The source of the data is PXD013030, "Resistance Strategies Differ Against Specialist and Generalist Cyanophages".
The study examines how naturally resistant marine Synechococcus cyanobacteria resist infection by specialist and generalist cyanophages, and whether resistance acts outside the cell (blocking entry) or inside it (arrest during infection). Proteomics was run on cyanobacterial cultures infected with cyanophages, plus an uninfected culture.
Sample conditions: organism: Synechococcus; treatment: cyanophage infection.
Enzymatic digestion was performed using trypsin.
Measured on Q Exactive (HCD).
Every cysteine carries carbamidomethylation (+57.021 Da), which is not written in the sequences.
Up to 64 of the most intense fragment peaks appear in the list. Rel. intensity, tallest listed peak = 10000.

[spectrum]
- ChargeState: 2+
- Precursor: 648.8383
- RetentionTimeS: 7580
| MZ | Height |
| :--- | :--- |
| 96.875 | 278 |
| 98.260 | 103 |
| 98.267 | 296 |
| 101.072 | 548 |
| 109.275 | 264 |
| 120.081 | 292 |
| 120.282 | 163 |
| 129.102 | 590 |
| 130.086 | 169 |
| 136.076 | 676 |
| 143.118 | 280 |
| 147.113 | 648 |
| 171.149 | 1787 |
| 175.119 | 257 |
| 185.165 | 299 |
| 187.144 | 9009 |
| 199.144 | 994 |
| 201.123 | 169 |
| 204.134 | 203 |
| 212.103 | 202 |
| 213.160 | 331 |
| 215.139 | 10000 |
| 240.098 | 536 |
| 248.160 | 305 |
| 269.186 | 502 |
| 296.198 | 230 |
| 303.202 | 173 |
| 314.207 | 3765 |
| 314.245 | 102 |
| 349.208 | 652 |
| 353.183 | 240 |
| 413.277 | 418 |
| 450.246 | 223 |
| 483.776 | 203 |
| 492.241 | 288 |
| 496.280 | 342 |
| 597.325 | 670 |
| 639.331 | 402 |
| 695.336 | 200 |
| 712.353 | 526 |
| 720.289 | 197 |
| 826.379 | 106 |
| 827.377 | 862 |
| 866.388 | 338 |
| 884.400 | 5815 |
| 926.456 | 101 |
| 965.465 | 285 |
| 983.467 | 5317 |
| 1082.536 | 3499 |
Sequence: TLVVGDDTFTTK
Est. probability: 99%
Mods: none
Formula: C57H93N13O21
Calculated monoisotopic mass: 1295.6609 Da
Mass error: +0.9 ppm
Intensity explained: 88%
Bonds covered: 10 of 11
Observed mass: 1295.662 Da
Fragment annotation: immonium F = 120.08 | y1-H2O+ = 129.10 | y1-NH3+ = 130.09 | y1+ = 147.11 | int(VV-CO) = 171.15 | int(LV-CO) = 185.17 | a2+ = 187.14 | int(VV) = 199.14 | int(LV) = 213.16 | b2+ = 215.14 | y2+ = 248.16 | b3-H2O+ = 296.20 | b3+ = 314.21 | y3+ = 349.21 | b4+ = 413.28 | y9++ = 492.24 | y4+ = 496.28 | y5+ = 597.33 | y6+ = 712.35 | y7+ = 827.38 | y8-H2O+ = 866.39 | y8+ = 884.40 | y9-H2O+ = 965.47 | y9+ = 983.47 | y10+ = 1082.54